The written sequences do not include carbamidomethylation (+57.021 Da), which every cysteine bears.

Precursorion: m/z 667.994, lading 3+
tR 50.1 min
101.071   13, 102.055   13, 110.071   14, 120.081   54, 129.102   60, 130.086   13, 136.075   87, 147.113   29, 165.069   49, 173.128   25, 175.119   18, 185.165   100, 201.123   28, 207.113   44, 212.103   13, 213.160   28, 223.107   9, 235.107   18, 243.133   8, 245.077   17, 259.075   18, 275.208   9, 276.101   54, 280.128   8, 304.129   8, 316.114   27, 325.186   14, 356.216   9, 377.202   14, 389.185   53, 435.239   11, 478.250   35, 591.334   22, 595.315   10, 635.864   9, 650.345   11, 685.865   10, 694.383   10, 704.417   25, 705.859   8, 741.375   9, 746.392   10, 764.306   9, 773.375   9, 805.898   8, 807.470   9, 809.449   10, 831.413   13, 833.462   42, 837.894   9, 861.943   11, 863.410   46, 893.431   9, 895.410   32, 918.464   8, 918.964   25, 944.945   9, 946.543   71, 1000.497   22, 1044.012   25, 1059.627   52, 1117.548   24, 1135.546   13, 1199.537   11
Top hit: LVDEAFKELM(+15.99)M(+15.99)EVCKK (very strong, 99%)
Mods: oxidation on M10 and oxidation on M11; Molecular formula: C86H144N20O28S3; Theoretical neutral mass: 2000.9621 Da; Share of listed intensity explained: 33%; Backbone bonds with an ion: 8 of 15; Protein: Myomesin-1 (MYOM1, P52179); Protein's organism: Homo sapiens; Neutral mass: 2000.960 Da; Order not shown by the fragments: A5-K7, E8-V13
Annotation: 185.17: a2; 129.10: y1-H2O; 120.08: immonium F; 863.41: y14-CH4SO++; 895.41: y14++; 147.11: y1; 213.16: b2; 316.11: DEA internal; 102.06: immonium E; 1135.55: y9-CH4SO; 130.09: y1-NH3; 435.24: y3; 1199.54: y9; 741.38: y12-CH4SO++; 944.95: y15++; 773.38: y12++; 837.89: y13++; 275.21: y2; 805.90: y13-CH4SO++
Likely interfering peptide: M(+15.99)QLLEIITTEK (2+), giving 276.10: b2; 377.20: y3; 389.19: b3; 478.25: y4; 591.33: y5; 704.42: y6; 833.46: y7; 946.54: y8; 1059.63: y9

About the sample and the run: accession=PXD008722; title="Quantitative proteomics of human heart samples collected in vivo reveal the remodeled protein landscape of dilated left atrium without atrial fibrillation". Taxonomy: Homo sapiens. Digestion protease: trypsin. These are HCD spectra acquired on Q Exactive.